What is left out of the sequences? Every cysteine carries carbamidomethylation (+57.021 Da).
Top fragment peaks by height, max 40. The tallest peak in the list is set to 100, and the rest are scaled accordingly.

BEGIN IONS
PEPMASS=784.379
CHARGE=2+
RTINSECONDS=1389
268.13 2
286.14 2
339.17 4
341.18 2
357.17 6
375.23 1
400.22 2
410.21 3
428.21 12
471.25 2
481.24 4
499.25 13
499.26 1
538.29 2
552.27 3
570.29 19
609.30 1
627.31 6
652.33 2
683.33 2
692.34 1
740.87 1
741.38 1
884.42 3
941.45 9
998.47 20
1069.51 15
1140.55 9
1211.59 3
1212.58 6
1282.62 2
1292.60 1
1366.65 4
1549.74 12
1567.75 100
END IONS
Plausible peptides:
1. SPTAAAAGGTMNYVTR (high)
Chemical formula: C65H106N20O23S
Calculated monoisotopic mass: 1566.7460 Da
Intensity explained: 92%
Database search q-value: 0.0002
Residues whose order the peaks leave open: T10-M11, T15-R16
Peak assignments:
268.13,b3-H2O
286.14,b3
339.17,b4-H2O
341.18,internal-PTAA
357.17,b4
375.23,y3
410.21,b5-H2O
428.21,b5
471.25,a6
481.24,b6-H2O
499.25,b6
538.29,y4
552.27,b7-H2O
570.29,b7
609.30,b8-H2O
627.31,b8
652.33,y5
683.33,y14-H2O++
692.34,y14++
740.87,y15++
741.38,y15++ iso1
884.42,y7
941.45,y8
998.47,y9
1069.51,y10
1140.55,y11
1211.59,y12
1282.62,y13
1292.60,b14
1366.65,y14-NH3
1567.75,p

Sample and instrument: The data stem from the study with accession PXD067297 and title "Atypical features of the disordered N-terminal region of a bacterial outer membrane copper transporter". Organism of origin: Caulobacter vibrioides NA1000. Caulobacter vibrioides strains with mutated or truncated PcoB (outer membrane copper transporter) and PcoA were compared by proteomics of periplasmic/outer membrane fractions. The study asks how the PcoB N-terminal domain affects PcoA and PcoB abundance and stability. The digesting enzyme was trypsin. Run on timsTOF Pro.